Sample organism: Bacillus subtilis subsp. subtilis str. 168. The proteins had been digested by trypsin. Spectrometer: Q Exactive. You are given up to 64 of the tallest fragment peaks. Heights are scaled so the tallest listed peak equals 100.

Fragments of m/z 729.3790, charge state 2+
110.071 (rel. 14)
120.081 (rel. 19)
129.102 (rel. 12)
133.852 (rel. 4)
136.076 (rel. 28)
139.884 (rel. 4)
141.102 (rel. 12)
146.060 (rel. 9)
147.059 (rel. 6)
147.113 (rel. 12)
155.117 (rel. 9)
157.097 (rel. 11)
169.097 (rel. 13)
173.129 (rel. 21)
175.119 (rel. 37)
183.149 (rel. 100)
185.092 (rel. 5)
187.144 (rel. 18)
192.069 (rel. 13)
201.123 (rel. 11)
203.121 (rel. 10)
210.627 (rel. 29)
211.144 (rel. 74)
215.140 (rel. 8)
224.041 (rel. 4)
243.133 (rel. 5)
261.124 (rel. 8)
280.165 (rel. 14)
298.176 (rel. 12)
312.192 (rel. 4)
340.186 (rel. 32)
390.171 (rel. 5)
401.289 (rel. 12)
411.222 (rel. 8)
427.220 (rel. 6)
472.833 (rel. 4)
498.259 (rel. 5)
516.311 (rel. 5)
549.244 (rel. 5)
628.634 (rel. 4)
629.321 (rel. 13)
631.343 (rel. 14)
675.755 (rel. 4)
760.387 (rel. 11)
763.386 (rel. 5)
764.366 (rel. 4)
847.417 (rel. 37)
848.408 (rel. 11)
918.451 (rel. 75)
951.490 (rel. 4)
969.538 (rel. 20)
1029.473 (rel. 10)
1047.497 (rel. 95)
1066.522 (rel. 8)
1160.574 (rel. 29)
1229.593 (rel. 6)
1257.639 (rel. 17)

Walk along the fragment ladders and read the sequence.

For precursor m/z 729.3790 and charge 2+: neutral mass 1456.743 Da.

Stepping through the y ions from the C-terminus, beginning from water plus a proton (19.018):
y1 175.119: +156.101 = R
y3 401.289: +226.170 = a mass that would fit L/I + L/I
y4 516.311: +115.022 = D
y5 631.343: +115.032 = D
y6 760.387: +129.044 = E
y7 847.417: +87.030 = S
y8 918.451: +71.034 = A
y9 1047.497: +129.046 = E
y10 1160.574: +113.077 = L/I
y11 1257.639: +97.065 = P
Step from the last y ion to MH+: 200.11 = a gap that fits L/I + S, or T + V (order open)

b series | from N-terminus | start H+ (1.007):
b2 201.123: +200.116 = a gap that fits L/I + S, or T + V (order open)
b3 298.176: +97.053 = P

Partial sequence: [200.116 Da]PLEASEDD[226.170 Da]R. Leu and Ile weigh the same, so both are written L.

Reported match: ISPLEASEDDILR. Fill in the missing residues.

The gap of 200.116 is IS, calculated 200.116.
The gap of 226.170 is IL, calculated 226.168.
Whole peptide: calculated 1456.741 Da, measured 1456.743.

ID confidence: 99%
Matched peaks:
183.149 → internal-PL-CO
1047.497 → y9
918.451 → y8
211.144 → internal-PL
175.119 → y1
847.417 → y7
340.186 → internal-PLE
1160.574 → y10
173.129 → a2
1257.639 → y11
280.165 → b3-H2O
631.343 → y5
629.321 → y11^2
401.289 → y3
298.176 → b3
760.387 → y6
157.097 → internal-SP-CO
201.123 → b2
1029.473 → y9-H2O
215.140 → internal-LE-CO
411.222 → internal-PLEA
427.220 → internal-SPLE
185.092 → internal-SP
516.311 → y4
243.133 → internal-LE
498.259 → internal-PLEAS